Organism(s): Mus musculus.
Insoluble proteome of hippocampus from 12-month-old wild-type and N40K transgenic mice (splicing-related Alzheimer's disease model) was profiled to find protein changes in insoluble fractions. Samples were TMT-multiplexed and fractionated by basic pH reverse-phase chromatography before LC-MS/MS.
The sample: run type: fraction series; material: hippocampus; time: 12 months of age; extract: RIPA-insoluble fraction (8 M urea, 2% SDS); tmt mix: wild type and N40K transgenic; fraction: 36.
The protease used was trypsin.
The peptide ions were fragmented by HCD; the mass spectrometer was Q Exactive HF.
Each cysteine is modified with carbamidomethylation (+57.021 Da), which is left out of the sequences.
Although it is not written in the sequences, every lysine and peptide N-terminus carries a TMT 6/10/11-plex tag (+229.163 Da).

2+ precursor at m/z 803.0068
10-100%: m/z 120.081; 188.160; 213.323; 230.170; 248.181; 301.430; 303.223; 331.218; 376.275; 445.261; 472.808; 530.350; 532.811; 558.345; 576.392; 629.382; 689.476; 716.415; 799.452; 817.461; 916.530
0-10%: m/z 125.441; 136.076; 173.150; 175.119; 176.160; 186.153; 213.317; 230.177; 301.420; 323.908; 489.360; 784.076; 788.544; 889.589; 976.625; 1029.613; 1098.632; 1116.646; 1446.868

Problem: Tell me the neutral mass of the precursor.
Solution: It is 1603.999 Da, since (m/z − 1.00728) × 2 gives that value.

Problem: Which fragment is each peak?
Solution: y1 +K at 376.275; y2 +L at 489.360; y3 +S at 576.392; y4 +L at 689.476; y5 +V at 788.544; y6 +T at 889.589; y7 +S at 976.625; b1 +T at 331.218; b2 +N at 445.261; b3 +L at 558.345; b4 +A at 629.382; b5 +S at 716.415; b6 +T at 817.461; b7 +V at 916.530; b8 +L at 1029.613; b9 +S at 1116.646; b6-H2O at 799.452; b9-H2O at 1098.632; a1 at 303.223; a3 at 530.350; tag ion at 230.170

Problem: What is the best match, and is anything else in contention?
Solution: TNLASTVLSLK
Certainty: 99%

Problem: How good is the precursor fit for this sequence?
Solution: By calculation the m/z is 803.0030, which means an error of +4.7 ppm.